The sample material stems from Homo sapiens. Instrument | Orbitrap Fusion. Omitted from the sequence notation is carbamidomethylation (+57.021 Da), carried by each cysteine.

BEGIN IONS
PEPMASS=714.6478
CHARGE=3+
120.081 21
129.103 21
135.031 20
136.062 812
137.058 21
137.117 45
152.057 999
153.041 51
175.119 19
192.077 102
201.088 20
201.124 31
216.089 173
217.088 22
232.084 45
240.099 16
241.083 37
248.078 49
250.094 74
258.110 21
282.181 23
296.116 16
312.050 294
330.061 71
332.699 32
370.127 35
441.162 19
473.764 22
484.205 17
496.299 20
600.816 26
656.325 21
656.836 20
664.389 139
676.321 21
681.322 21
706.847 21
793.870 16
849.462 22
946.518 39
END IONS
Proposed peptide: no peptide assigned
Precursor neutral mass: 2140.922 Da